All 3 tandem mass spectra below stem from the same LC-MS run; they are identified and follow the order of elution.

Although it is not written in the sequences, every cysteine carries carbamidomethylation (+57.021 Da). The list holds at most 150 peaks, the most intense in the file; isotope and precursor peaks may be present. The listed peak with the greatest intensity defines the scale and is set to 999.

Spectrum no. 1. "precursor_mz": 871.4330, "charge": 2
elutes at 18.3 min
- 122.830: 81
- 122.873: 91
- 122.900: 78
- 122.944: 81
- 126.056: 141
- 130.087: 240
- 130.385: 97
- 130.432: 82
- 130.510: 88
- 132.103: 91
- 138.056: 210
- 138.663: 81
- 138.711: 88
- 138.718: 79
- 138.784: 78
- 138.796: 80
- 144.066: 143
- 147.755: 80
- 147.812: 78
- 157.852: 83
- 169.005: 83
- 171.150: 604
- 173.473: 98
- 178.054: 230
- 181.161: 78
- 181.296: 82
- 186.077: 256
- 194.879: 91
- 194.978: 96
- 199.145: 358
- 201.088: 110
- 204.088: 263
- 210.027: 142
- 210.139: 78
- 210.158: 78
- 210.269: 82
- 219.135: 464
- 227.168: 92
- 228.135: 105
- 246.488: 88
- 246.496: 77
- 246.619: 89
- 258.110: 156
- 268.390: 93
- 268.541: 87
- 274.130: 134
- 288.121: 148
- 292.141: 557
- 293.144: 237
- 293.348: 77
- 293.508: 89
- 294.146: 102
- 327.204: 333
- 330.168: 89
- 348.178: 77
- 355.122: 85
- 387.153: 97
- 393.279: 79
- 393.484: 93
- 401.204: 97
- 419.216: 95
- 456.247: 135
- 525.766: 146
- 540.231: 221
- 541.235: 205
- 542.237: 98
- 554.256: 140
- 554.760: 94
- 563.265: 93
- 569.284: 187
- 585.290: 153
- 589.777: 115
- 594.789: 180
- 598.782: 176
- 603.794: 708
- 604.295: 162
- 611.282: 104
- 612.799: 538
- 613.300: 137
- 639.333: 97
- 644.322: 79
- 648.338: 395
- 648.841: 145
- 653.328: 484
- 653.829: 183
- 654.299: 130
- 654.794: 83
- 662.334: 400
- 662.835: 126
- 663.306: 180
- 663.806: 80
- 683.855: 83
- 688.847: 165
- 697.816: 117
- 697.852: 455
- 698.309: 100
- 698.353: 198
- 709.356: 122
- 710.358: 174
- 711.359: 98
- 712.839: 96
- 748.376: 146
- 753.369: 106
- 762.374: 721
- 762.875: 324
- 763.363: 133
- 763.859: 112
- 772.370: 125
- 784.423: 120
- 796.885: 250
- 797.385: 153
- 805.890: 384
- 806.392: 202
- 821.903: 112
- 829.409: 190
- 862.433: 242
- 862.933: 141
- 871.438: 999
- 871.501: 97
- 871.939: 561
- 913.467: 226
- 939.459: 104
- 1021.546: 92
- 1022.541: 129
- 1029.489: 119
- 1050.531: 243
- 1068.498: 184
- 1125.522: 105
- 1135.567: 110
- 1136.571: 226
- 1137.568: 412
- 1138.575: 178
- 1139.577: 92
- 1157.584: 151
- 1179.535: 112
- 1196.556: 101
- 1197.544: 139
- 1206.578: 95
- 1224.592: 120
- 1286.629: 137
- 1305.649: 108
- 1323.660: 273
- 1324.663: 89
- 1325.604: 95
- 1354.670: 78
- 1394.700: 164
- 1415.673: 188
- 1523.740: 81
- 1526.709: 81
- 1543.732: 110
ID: VVQEEKAEHSSVAESI [99%]
Mass error: -0.9 ppm
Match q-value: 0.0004
Species: Kuenenia stuttgartiensis
Order not shown by the fragments: none
Peak annotations: 871.438 (precursor^2), 762.374 (b14^2), 603.794 (b11-H2O^2), 171.150 (a2), 871.939 (precursor^2 M+1), 612.799 (b11^2), 653.328 (b12-H2O^2), 219.135 (y2), 697.852 (b13^2), 1137.568 (b10), 662.334 (b12^2), 805.890 (b15^2), 199.145 (b2), 327.204 (b3), 762.875 (b14^2 M+1), 1323.660 (b12), 796.885 (b15-H2O^2), 1050.531 (b9), 862.433 (precursor-H2O^2), 913.467 (b8), 806.392 (b15^2 M+1), 698.353 (b13^2 M+1), 829.409 (y8), 1415.673 (y13), 569.284 (b10^2), 653.829 (b12-H2O^2 M+1), 1138.575 (b10 M+1), 688.847 (b13-H2O^2), 1394.700 (b13), 604.295 (b11-H2O^2 M+1), 258.110 (int. QE), 797.385 (b15-H2O^2 M+1), 585.290 (b5), 1157.584 (y11), 288.121 (int. AES), 525.766 (b9^2), 862.933 (precursor-H2O^2 M+1), 1286.629 (y12), 613.300 (b11^2 M+1), 456.247 (b4), 763.363 (y14-H2O^2), 662.835 (b12^2 M+1), 772.370 (y14^2), 1224.592 (b11), 784.423 (b7), 1029.489 (y10), 821.903 (y15^2), 763.859 (y14-H2O^2 M+1), 201.088 (int. AE), 1543.732 (y14), 1305.649 (b12-H2O), 753.369 (b14-H2O^2), 228.135 (int. VQ), 387.153 (int. QEE), 401.204 (y4-H2O), 1206.578 (b11-H2O), 419.216 (y4), 1139.577 (b10 M+2), 132.103 (y1), 1324.663 (b12 M+1), 330.168 (y3-H2O), 1523.740 (b14), 1526.709 (y14-NH3), 348.178 (y3)

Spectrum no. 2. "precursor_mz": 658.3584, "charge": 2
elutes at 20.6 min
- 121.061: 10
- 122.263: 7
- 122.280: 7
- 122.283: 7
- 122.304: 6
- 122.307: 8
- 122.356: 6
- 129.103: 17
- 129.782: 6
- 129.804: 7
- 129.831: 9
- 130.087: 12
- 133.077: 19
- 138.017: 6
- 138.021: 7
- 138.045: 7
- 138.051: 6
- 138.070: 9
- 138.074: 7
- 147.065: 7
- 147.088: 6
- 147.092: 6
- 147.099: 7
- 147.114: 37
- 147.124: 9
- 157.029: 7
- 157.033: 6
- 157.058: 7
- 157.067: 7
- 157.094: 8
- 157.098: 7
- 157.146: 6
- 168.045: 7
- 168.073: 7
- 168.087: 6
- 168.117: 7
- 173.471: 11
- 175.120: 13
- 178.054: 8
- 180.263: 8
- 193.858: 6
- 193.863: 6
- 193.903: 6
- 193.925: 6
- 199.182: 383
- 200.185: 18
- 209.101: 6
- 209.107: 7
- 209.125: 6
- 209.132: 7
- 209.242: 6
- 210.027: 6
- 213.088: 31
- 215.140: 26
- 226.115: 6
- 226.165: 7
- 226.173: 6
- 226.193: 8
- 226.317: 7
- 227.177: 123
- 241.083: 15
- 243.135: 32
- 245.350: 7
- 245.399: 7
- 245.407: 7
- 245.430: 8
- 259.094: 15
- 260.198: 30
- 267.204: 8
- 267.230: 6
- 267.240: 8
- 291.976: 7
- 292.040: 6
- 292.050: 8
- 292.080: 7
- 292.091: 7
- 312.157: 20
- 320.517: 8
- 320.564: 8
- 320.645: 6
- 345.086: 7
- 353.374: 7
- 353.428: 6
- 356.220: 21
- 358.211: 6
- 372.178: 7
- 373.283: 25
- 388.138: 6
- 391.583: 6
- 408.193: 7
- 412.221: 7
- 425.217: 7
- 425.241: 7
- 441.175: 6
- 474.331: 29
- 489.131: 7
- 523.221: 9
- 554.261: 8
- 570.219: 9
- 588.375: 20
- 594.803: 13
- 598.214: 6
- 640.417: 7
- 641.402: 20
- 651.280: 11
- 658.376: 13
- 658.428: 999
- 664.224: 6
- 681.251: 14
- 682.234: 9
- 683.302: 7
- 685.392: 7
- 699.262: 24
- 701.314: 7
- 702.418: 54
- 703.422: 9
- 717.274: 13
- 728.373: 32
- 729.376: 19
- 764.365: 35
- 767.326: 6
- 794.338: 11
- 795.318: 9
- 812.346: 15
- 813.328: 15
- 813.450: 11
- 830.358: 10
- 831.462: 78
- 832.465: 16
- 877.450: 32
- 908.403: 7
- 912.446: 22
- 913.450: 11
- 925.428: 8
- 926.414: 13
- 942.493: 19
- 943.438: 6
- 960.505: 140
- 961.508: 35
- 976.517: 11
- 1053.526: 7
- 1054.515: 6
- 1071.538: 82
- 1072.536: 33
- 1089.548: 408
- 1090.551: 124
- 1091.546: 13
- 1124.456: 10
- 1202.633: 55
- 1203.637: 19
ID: IIEEENNTLLK [99%]
Mass error: -0.6 ppm
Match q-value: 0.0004
Species: Kuenenia stuttgartiensis
Order not shown by the fragments: none
Peak annotations: 1089.548 (y9), 199.182 (a2), 960.505 (y8), 1090.551 (y9 M+1), 227.177 (b2), 1071.538 (y9-H2O), 831.462 (y7), 1202.633 (y10), 702.418 (y6), 147.114 (y1), 961.508 (y8 M+1), 1072.536 (y9-H2O M+1), 243.135 (int. IE), 260.198 (y2), 474.331 (y4), 215.140 (int. TL), 373.283 (y3), 356.220 (b3), 588.375 (y5), 1203.637 (y10 M+1), 942.493 (y8-H2O), 200.185 (a2 M+1), 129.103 (y1-H2O), 832.465 (y7 M+1), 241.083 (int. EE-H2O), 259.094 (int. EE), 926.414 (b8-NH3), 130.087 (y1-NH3), 813.450 (y7-H2O), 703.422 (y6 M+1), 925.428 (b8-H2O), 685.392 (y6-NH3), 372.178 (int. IEE), 388.138 (int. EEE), 943.438 (b8)
Another precursor seems to contribute: GAPDVILQDCTK (2+), giving 408.193 (y3), 523.221 (y4), 651.280 (y5), 764.365 (y6), 877.450 (y7), 976.517 (y8), 1091.546 (y9)

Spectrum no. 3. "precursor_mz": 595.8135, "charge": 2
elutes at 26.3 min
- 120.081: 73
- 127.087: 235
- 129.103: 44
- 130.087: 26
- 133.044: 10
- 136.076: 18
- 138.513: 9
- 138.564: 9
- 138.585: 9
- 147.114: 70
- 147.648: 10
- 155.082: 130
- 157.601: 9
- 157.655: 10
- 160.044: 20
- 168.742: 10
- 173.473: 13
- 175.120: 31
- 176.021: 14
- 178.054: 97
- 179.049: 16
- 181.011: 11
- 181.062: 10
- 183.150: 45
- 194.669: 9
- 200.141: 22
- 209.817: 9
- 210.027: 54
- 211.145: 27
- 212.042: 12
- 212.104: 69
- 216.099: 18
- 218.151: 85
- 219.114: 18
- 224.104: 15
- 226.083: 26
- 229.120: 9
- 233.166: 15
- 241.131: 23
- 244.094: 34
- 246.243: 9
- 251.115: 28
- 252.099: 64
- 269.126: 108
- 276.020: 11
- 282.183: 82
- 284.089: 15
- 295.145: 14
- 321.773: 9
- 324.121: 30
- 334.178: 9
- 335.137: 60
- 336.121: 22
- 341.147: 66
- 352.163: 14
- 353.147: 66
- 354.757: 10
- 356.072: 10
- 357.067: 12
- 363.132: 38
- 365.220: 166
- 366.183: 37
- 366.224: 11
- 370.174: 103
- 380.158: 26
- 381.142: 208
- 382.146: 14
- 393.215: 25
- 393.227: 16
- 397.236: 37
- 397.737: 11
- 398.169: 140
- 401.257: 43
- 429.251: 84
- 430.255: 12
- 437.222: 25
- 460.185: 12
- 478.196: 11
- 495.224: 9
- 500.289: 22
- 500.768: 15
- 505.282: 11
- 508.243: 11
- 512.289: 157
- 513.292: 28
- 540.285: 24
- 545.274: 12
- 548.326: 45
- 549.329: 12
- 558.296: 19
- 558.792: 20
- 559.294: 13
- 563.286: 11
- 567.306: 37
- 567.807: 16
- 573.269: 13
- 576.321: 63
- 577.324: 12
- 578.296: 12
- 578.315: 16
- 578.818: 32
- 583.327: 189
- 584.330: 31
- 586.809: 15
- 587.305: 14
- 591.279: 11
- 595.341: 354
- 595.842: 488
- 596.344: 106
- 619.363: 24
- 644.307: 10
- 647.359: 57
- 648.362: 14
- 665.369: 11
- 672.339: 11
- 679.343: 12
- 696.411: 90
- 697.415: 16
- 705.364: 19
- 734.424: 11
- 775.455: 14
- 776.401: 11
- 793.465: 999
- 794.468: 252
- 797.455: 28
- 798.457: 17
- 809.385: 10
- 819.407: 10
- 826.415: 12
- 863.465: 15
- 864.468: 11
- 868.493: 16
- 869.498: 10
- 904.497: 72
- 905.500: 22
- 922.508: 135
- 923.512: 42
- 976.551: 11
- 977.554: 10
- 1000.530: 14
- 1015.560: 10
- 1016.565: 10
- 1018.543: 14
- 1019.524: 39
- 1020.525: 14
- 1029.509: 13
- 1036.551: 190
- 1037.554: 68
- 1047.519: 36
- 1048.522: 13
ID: GPNEPIAFFAK [99%]
Mass error: -0.6 ppm
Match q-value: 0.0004
Species: Kuenenia stuttgartiensis
Order not shown by the fragments: none
Peak annotations: 793.465 (y7), 794.468 (y7 M+1), 127.087 (a2), 381.142 (b4-NH3), 1036.551 (y9), 583.327 (y5), 365.220 (y3), 512.289 (y4), 398.169 (b4), 922.508 (y8), 155.082 (b2), 269.126 (b3), 370.174 (a4), 696.411 (y6), 218.151 (y2), 429.251 (int. PIAF), 282.183 (int. PIA), 120.081 (imm. F), 904.497 (y8-H2O), 147.114 (y1), 212.104 (int. PN), 1037.554 (y9 M+1), 341.147 (int. PNE), 252.099 (b3-NH3), 576.321 (int. PIAFF), 647.359 (int. PIAFFA), 183.150 (int. PI-CO), 129.103 (y1-H2O), 923.512 (y8 M+1), 1019.524 (y9-NH3), 567.306 (y10^2), 366.183 (int. AFF), 397.236 (y7^2), 244.094 (int. NE), 584.330 (y5 M+1), 513.292 (y4 M+1), 251.115 (b3-H2O), 211.145 (int. PI), 226.083 (int. NE-H2O), 380.158 (b4-H2O), 130.087 (y1-NH3), 437.222 (int. AFFA), 241.131 (a3), 905.500 (y8-H2O M+1), 200.141 (y2-H2O), 558.792 (y10-NH3^2), 558.296 (y10-H2O^2), 219.114 (int. AF), 216.099 (int. NE-CO), 697.415 (y6 M+1), 567.807 (y10^2 M+1), 586.809 (precursor-H2O^2), 1018.543 (y9-H2O), 648.362 (int. PIAFFA M+1), 382.146 (b4-NH3 M+1), 1020.525 (y9-NH3 M+1), 295.145 (int. FF), 559.294 (y10-NH3^2 M+1), 826.415 (b8), 430.255 (int. PIAF M+1), 577.324 (int. PIAFF M+1), 679.343 (b7), 366.224 (y3 M+1), 397.737 (y7^2 M+1), 478.196 (b5-NH3), 591.279 (b6-NH3), 809.385 (b8-NH3), 495.224 (b5)

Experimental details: Sample organism: Candidatus Kuenenia stuttgartensis. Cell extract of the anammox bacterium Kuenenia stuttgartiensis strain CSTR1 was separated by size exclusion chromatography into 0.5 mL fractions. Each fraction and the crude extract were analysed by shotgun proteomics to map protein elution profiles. Recorded for this sample: run type: fraction series; strain: CSTR1; material: cell extract; extract: size exclusion fraction F4 (0.5 mL); fraction: F4. The proteins had been digested by trypsin. Mass spectrometer: Orbitrap Fusion. Fragmentation method: HCD.